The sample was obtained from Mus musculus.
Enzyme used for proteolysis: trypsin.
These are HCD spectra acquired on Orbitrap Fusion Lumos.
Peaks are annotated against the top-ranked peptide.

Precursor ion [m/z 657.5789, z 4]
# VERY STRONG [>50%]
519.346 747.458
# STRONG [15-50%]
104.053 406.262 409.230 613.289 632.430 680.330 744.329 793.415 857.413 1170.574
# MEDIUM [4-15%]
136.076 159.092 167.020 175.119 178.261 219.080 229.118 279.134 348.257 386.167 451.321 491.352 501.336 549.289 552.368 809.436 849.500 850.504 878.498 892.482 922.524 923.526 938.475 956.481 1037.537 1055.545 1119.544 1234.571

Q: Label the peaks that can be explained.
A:
y1 175.119
y3 409.230
y5 613.289
y6 744.329
y7 857.413
y8 956.481
y9 1119.544
y10 1234.571
b1 406.262
b2 519.346
b3 632.430
b4 747.458
b5 878.498
y5-CH4SO 549.289
y6-CH4SO 680.330
y7-CH4SO 793.415
y8-CH4SO 892.482
y9-CH4SO 1055.545
y10-CH4SO 1170.574
b2-H2O 501.336
a2 491.352
a5 850.504
internal-MS 219.080
internal-ID 229.118
internal-NGVD 386.167
M immonium 104.053
Y immonium 136.076

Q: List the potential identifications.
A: [TMTpro]-TIIDMSSANGVDYVIMGM[Oxidation]PHR (near certain, 98%)